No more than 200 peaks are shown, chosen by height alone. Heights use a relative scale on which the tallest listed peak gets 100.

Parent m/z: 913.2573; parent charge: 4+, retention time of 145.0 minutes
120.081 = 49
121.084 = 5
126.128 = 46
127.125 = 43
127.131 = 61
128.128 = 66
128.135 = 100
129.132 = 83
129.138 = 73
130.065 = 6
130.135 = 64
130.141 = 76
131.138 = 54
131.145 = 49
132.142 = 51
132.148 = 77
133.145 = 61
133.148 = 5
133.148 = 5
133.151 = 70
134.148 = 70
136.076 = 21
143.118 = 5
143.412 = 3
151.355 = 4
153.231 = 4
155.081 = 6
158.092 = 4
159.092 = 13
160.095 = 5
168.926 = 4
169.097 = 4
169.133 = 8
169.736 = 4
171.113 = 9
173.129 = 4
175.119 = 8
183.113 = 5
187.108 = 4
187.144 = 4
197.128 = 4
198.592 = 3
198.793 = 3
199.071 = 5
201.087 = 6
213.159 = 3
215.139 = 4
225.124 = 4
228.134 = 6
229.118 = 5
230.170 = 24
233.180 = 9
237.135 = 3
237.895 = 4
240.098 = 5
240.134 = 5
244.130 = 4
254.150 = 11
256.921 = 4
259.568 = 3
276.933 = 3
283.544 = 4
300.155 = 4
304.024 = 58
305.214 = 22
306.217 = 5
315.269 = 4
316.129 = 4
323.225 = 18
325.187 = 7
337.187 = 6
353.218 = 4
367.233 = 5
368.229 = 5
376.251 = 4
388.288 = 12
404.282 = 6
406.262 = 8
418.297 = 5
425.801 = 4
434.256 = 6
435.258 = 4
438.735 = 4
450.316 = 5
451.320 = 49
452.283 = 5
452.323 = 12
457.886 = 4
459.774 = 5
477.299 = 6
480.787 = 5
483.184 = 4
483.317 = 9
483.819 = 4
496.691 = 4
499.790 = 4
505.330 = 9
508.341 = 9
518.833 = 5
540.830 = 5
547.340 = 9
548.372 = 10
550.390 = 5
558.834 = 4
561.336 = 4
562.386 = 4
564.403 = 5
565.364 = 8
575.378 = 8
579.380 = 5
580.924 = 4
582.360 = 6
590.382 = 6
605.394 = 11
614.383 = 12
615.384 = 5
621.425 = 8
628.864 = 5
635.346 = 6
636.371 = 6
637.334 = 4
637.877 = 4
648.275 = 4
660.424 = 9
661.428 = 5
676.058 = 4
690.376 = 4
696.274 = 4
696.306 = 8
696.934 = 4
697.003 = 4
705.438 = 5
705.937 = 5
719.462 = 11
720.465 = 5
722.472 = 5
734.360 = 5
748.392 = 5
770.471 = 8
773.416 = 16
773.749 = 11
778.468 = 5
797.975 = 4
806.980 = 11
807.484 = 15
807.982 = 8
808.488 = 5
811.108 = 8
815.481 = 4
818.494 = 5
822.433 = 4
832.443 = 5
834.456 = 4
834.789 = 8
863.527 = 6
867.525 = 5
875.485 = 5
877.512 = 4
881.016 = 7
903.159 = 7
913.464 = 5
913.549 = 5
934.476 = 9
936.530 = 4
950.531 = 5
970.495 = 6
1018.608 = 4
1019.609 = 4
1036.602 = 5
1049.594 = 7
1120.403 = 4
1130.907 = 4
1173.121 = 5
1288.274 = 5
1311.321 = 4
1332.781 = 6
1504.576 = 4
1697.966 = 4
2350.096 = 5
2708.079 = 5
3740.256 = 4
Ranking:
- (+304.21)-VK(+304.21)EDEDDK(+304.21)TVMDLAVVLFETATLR - confident, 99%
Elemental formula: C143[13C]21H272N32[15N]6O51S
Calculated monoisotopic mass: 3649.0106 Da
Precursor mass error: -2.9 ppm
Explained intensity: 57%
Backbone bonds with an ion: 12 of 23
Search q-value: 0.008
From protein: Endoplasmin (Hsp90b1, Q66HD0)
Location: 701-724
Measured neutral mass: 3649.000 Da
Order not fixed by the main ion series: K2-E3, E5-K8, T9-D12, L17-F18, T20-L23
Matched peaks: immonium F 120.081, immonium F M+1 121.084, reporter ion 126.128, reporter ion 127.125, reporter ion 127.131, reporter ion 128.128, reporter ion 128.135, reporter ion 129.132, reporter ion 129.138, reporter ion 130.135, reporter ion 130.141, reporter ion 131.138, reporter ion 131.145, reporter ion 132.142, reporter ion 132.148, reporter ion 133.145, reporter ion 133.148, reporter ion 133.148, reporter ion 133.151, reporter ion 134.148, y1-NH3 158.092, y1 175.119, cleaved tag 305.214, cleaved tag M+1 306.217, b1 404.282, b3²⁺ 483.317, b3²⁺ M+1 483.819, b4²⁺ 540.830, y5 561.336, y6 690.376, b12³⁺ 773.416, b12³⁺ M+1 773.749, b13³⁺ 811.108, b14³⁺ 834.789, b8²⁺ 936.530, y8 950.531, y9 1049.594, y12 1332.781

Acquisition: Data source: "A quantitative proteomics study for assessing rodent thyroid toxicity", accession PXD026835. The sample analysed here came from Rattus norvegicus. Sample conditions: strain: Wistar (RjHan:WI), male; material: liver; fraction: 2. Digestion enzyme: trypsin. Recorded with HCD fragmentation (instrument: Q Exactive HF).